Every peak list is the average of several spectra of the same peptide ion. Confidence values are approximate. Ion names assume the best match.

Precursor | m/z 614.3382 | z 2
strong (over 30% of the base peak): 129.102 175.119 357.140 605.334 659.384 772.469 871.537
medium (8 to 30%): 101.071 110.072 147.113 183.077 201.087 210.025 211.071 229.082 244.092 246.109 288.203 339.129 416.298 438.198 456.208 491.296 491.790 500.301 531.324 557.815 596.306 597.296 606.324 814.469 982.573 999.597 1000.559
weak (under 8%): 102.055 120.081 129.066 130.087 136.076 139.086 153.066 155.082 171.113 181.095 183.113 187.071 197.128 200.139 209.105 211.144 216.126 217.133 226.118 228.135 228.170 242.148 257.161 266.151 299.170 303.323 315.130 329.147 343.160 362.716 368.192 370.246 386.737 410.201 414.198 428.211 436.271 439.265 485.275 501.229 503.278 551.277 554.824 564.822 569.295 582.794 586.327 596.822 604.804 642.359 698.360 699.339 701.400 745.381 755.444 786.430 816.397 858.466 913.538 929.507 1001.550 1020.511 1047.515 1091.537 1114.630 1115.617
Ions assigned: 175.119 [y1 +R], 288.203 [y2 +L], 416.298 [y3 +K], 531.324 [y4 +D], 659.384 [y5 +Q], 772.469 [y6 +L], 386.737 [y6²⁺], 871.537 [y7 +V], 436.271 [y7²⁺], 999.597 [y8 +Q], 500.301 [y8²⁺], 1114.630 [y9 +D], 557.815 [y9²⁺], 229.082 [b2 +[Acetyl]-AD], 357.140 [b3 +Q], 456.208 [b4 +V], 569.295 [b5 +L], 642.359 [y5-NH3], 755.444 [y6-NH3], 982.573 [y8-NH3], 491.296 [y8-H2O²⁺], 491.790 [y8-NH3²⁺], 211.071 [b2-H2O], 339.129 [b3-H2O], 438.198 [b4-H2O], 551.277 [b5-H2O], 201.087 [a2], 329.147 [a3], 428.211 [a4], 605.334 [prec-H2O²⁺], 200.139 [QV-CO internal], 228.135 [QV internal], 242.148 [LQ internal], 244.092 [DQ internal], 343.160 [DQV internal], 485.275 [LQDK internal], 101.071 [Imm-Q], 1115.617 [y9 iso1]
Candidate: [Acetyl]-ADQVLQDKLR
Chance of being right: 0.99
Modified residues: acetylation on the N-terminus
Elemental formula: C52H90N16O18
Theoretical neutral mass: 1226.6619 Da
Share of listed intensity explained: 62%
Taxon: Escherichia coli

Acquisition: The sample was taken from Escherichia coli. Fragmentation type: HCD.